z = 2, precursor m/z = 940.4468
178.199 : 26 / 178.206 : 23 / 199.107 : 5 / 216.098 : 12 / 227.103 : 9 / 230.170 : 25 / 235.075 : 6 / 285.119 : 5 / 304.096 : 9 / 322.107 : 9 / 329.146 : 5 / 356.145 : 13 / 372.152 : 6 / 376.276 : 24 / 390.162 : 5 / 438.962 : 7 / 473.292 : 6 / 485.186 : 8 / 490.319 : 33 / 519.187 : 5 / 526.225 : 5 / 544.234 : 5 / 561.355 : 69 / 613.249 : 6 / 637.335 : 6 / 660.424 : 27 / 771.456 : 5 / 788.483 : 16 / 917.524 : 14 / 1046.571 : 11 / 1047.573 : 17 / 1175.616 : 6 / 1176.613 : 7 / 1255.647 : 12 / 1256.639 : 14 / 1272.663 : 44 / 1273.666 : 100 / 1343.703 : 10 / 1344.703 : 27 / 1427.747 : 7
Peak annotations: y1+ 376.276 | y2+ 490.319 | y3+ 561.355 | y4+ 660.424 | y5+ 788.483 | y6+ 917.524 | y7+ 1046.571 | y8+ 1175.616 | y9+ 1272.663 | y10+ 1343.703 | b2+ 216.098 | b4+ 390.162 | y2-NH3+ 473.292 | y5-NH3+ 771.456 | y9-NH3+ 1255.647 | b3-H2O+ 285.119 | b4-H2O+ 372.152 | b5-H2O+ 519.187 | b6-CH4SO+ 544.234 | int PE-CO 199.107 | int PE 227.103 | int SM(ox) 235.075 | int SSM(ox)-H2O 304.096 | int SSM(ox) 322.107 | int PEE 356.145 | int PEEE 485.186 | int PEEEQ 613.249 | tag ion 230.170 | y8+ M+1 1176.613
Potential peptides:
1) SQSSM(ox)APEEEQVANK(tmt)	0.99
Modified residues: oxidation on M5 and a TMT 6/10/11-plex tag on K15
Molecular formula: C73[13C]4H127N20[15N]O31S
Bonds covered: 12 of 14
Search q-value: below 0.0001
Source protein: SWI/SNF-related matrix-associated actin-dependent regulator of chromatin subfamily E member 1 (Smarce1, O54941)
Protein's organism: Mus musculus

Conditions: Biological source: Mus musculus. Digestion: trypsin. Instrument: Orbitrap Fusion Lumos (fragmentation by HCD).